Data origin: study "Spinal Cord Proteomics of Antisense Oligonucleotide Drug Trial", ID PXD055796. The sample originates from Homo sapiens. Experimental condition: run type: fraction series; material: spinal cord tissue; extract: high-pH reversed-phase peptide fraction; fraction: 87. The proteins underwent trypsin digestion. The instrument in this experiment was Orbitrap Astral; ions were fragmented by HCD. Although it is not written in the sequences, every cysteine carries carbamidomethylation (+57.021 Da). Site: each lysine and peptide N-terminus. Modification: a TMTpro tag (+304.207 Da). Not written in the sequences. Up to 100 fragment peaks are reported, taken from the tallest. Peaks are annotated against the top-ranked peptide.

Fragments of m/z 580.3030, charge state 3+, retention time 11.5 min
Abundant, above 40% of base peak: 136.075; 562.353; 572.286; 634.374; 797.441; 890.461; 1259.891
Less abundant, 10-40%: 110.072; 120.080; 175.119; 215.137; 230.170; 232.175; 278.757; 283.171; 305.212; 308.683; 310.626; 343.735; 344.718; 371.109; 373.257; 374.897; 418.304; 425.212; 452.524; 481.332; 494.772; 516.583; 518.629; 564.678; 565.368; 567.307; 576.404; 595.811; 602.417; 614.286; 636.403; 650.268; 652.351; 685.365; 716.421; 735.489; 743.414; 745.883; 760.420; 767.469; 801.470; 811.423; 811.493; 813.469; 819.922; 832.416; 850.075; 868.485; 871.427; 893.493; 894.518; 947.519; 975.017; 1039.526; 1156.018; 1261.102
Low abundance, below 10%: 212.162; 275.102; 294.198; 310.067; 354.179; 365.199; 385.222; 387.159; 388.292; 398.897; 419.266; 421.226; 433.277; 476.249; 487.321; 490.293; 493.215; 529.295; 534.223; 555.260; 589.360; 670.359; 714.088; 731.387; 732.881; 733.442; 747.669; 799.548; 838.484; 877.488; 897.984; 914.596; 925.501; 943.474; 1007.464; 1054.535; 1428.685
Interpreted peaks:
y1: 175.119
y3: 425.212
y4: 572.286
y5: 685.365
y7: 871.427
b1: 418.304
b3: 634.374
b4: 797.441
b5: 868.485
b7: 1054.535
y4-NH3: 555.260
b2-H2O: 487.321
Imm-F: 120.080
Imm-Y: 136.075
intact tag: 305.212
Proposed sequence: ISEYAADIFYSR
Estimated probability: 99%
Not ruled out: n/a
Formula: C74[13C]7H120N16[15N]2O24; Mass error: -1.5 ppm; Bond coverage: 8 of 11; Protein match: Ubiquitin carboxyl-terminal hydrolase 48 (USP48, Q86UV5); Species: Homo sapiens; Observed mass: 1737.887 Da; Order not fixed by the main ion series: S2-E3, A6-D7, Y10-S11